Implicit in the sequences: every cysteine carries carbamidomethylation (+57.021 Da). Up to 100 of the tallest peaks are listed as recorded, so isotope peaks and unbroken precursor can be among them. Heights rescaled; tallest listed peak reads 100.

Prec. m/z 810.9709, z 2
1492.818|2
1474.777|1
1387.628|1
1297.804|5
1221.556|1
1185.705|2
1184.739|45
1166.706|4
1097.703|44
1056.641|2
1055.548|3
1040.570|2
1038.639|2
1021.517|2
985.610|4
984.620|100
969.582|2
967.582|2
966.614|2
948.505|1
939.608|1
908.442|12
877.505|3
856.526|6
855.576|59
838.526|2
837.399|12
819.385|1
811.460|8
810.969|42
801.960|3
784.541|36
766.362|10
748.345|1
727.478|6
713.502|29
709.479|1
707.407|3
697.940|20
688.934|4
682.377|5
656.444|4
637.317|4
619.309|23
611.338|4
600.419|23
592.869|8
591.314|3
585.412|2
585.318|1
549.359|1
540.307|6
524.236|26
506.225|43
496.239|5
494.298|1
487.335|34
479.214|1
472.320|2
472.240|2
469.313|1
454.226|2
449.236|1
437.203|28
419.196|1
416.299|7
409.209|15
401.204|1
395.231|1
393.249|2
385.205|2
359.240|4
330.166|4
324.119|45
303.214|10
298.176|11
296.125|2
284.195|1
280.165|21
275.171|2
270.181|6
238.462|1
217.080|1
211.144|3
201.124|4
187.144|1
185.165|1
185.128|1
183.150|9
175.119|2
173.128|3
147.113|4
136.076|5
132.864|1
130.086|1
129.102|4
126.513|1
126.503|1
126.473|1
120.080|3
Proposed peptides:
  [Glu->pyro-Glu]-EDPLSLEAALIAIRK - 75%
Observed mass: 1619.927 Da
Explained peaks:
y1 +K: 147.113
y2 +R: 303.214
y3 +I: 416.299
y4 +A: 487.335
y5 +I: 600.419
y6 +L: 713.502
y7 +A: 784.541
y8 +A: 855.576
y9 +E: 984.620
y10 +L: 1097.703
y10^2: 549.359
y11 +S: 1184.739
y11^2: 592.869
y13^2 +PL: 697.940
b3 +[Glu->pyro-Glu]-EDP: 324.119
b4 +L: 437.203
b5 +S: 524.236
b6 +L: 637.317
b7 +E: 766.362
b8 +A: 837.399
b9 +A: 908.442
b10 +L: 1021.517
y1-H2O: 129.102
y1-NH3: 130.086
y9-H2O: 966.614
y13-H2O^2: 688.934
b4-H2O: 419.196
b5-H2O: 506.225
b6-H2O: 619.309
b7-H2O: 748.345
b8-H2O: 819.385
a3: 296.125
a4: 409.209
a5: 496.239
parent-H2O^2: 801.960
parent^2: 810.969
LS-CO internal: 173.128
PL-CO internal: 183.150
AL internal: 185.128
LS internal: 201.124
PL internal: 211.144
PLS-H2O internal: 280.165
PLS internal: 298.176
SLE internal: 330.166
SLEA internal: 401.204
PLSLE internal: 540.307
PLSLEA internal: 611.338

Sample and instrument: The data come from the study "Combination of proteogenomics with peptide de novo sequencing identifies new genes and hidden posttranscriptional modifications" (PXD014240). Sample organism: Sordaria macrospora. The sample: strain: R19027 (wild type); genotype: wild type; genome: PRJNA391581; material: mycelium; time: 7 days; medium: BMM liquid medium; method: trypsin digestion, pH 8. The digesting enzyme was trypsin.